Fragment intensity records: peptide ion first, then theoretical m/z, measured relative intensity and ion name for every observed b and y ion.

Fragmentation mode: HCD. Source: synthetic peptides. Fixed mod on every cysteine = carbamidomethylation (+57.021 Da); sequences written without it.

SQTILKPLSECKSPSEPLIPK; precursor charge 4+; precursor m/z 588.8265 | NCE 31
	147.113   1068 = y1
	216.098   5102 = b2
	244.166   9999 = y2
	284.197   1545 = y5²⁺
	317.146   818 = b3
	357.250   406 = y3
	430.230   327 = b4
	440.761   733 = y8²⁺
	484.277   408 = y9²⁺
	561.299   750 = y15³⁺
	567.386   1302 = y5
	603.997   514 = y16³⁺
	628.339   306 = y11²⁺
	641.692   643 = y17³⁺
	679.387   796 = y18³⁺
	713.069   4443 = y19³⁺
	736.377   669 = y13²⁺
	736.893   684 = b13²⁺
	841.445   2362 = y15²⁺
	880.514   1620 = y8
	893.456   430 = b16²⁺
	905.493   502 = y16²⁺
	962.035   595 = y17²⁺
	967.546   935 = y9

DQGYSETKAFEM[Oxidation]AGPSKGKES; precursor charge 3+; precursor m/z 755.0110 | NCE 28
	106.050   211 = y1
	235.092   310 = y2
	244.093   7485 = b2
	301.114   4912 = b3
	363.187   244 = y3
	366.698   558 = y7²⁺
	395.209   932 = y8²⁺
	420.209   827 = y4
	430.727   495 = y9²⁺
	464.178   839 = b4
	504.245   760 = y10²⁺
	548.304   361 = y5
	551.210   325 = b5
	564.254   116 = b10²⁺
	568.766   388 = y11²⁺
	628.775   279 = b11²⁺
	635.336   126 = y6
	642.300   310 = y12²⁺
	677.819   331 = y13²⁺
	680.252   94 = b6
	702.293   467 = b12²⁺
	732.389   2024 = y7
	737.811   295 = b13²⁺
	741.867   734 = y14²⁺
	766.322   142 = b14²⁺
	781.300   141 = b7
	789.410   2088 = y8
	792.390   1666 = y15²⁺
	856.912   1477 = y16²⁺
	860.447   1262 = y9
	900.428   7319 = y17²⁺
	980.432   320 = b9
	981.959   2396 = y18²⁺
	1007.483   456 = y10
	1010.470   9999 = y19²⁺
	1014.970   779 = b19²⁺
	1079.491   181 = b20²⁺
	1127.500   228 = b10
	1136.525   266 = y11
	1256.543   264 = b11
	1283.594   132 = y12
	1354.631   167 = y13

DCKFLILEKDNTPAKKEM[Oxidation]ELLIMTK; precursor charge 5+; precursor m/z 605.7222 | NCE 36
	147.113   9999 = y1
	246.646   236 = y4²⁺
	248.160   8905 = y2
	276.065   3393 = b2
	332.660   424 = b5²⁺
	379.201   6972 = y3
	389.202   422 = b6²⁺
	404.160   2240 = b3
	492.285   4187 = y4
	497.769   307 = y8²⁺
	510.265   244 = b8²⁺
	516.623   1859 = y13³⁺
	549.280   1597 = b14³⁺
	550.305   770 = y14³⁺
	551.228   4511 = b4
	574.313   1056 = b9²⁺
	605.369   3725 = y5
	626.338   1041 = y10²⁺
	626.662   418 = y16³⁺
	631.826   583 = b10²⁺
	664.312   6723 = b5
	669.360   2617 = y17³⁺
	688.848   1059 = b11²⁺
	690.385   1254 = y11²⁺
	712.374   1514 = y18³⁺
	718.453   751 = y6
	725.904   1401 = y12²⁺
	750.069   2032 = y19³⁺
	769.717   572 = b19³⁺
	774.430   3213 = y13²⁺
	777.396   2396 = b6
	807.411   720 = b20³⁺
	823.416   612 = b14²⁺
	824.954   505 = y14²⁺
	825.458   637 = y21³⁺
	939.489   700 = y16²⁺

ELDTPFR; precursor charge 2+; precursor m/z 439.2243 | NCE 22
	175.119   532 = y1
	243.134   625 = b2
	260.648   457 = y4²⁺
	318.161   186 = y5²⁺
	322.187   456 = y2
	358.161   58 = b3
	419.240   9999 = y3
	459.209   45 = b4
	520.288   1642 = y4
	635.315   4367 = y5
	748.399   164 = y6

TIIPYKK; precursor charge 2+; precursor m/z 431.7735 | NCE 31
	147.113   624 = y1
	215.139   7533 = b2
	268.166   511 = y4²⁺
	275.208   2785 = y2
	324.708   430 = y5²⁺
	328.223   239 = b3
	438.271   1245 = y3
	535.324   9999 = y4
	648.408   6484 = y5
	761.492   236 = y6